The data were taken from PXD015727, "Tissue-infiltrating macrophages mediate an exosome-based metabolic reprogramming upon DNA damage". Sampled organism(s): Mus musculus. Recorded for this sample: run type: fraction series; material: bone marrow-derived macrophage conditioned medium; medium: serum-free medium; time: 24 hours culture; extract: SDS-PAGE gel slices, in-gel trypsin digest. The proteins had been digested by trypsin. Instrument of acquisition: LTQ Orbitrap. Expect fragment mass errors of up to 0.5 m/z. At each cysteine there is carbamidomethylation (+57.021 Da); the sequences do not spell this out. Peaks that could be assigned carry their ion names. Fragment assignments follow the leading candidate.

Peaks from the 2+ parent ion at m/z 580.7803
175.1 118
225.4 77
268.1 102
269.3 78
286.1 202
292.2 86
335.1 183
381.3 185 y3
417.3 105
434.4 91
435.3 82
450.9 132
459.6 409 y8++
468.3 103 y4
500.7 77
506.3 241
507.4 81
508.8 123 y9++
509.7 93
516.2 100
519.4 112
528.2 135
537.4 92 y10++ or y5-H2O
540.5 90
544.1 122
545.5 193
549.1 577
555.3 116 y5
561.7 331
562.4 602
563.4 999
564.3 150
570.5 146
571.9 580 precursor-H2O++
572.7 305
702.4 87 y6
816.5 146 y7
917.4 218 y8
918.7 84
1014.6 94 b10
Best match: SGVTNM(+15.99)SSPHK
Reliability: 99%
Elemental formula: C46H77N15O18S | Monoisotopic mass: 1159.5292 Da | Intensity explained: 27% | Bond coverage: 8 of 10 | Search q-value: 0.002 | Protein match: TBC1 domain family member 13 (Tbc1d13, Q8R3D1) | Residues: 177-187 | Order not shown by the fragments: S1-G2, P9-H10